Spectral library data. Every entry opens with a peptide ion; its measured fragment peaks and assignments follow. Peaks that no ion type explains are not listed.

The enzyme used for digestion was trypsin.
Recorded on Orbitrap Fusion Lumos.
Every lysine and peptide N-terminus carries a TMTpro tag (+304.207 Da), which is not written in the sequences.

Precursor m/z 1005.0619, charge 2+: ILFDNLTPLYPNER
305.214;34 "whole tag"
390.303;45 "a1"
418.298;100 "b1"
498.229;27 "y4-NH3"
515.256;48 "y4"
531.382;43 "b2"
661.290;9 "y5-NH3"
678.320;15 "y5"
678.448;14 "b3"
793.477;37 "b4"
871.427;10 "y7-NH3"
888.455;51 "y7"
907.520;23 "b5"
989.503;17 "y8"
996.544;10 "precursor-NH3²⁺"
997.043;19 "precursor-NH3²⁺+i"
1020.602;18 "b6"
1102.590;10 "y9"
1121.650;22 "b7"
1216.629;63 "y10"
1217.633;76 "y10+i"
1478.720;15 "y12"
1591.807;29 "y13"
Estimated confidence: fairly high

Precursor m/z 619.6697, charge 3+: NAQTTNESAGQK
216.098;13 "internal-TN"
305.215;17 "whole tag"
317.147;12 "internal-TTN"
419.259;34 "b1"
451.321;100 "y1"
490.296;38 "b2"
579.380;18 "y2"
590.358;11 "a3"
636.400;85 "y3"
707.439;28 "y4"
719.400;26 "b4"
794.472;21 "y5"
820.454;17 "b5"
934.489;20 "b6"
Estimated confidence: high

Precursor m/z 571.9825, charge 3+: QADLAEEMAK
201.087;6 "internal-AE"
231.096;5 "internal-EE-CO"
259.093;13 "internal-EE"
305.214;18 "whole tag"
433.273;24 "b1"
451.320;70 "y1"
504.310;13 "b2"
522.356;73 "y2"
619.337;100 "b3"
653.395;27 "y3"
704.428;8 "a4"
732.421;60 "b4"
782.443;10 "y4"
803.458;41 "b5"
932.500;26 "b6"
1061.542;15 "b7"
Estimated confidence: high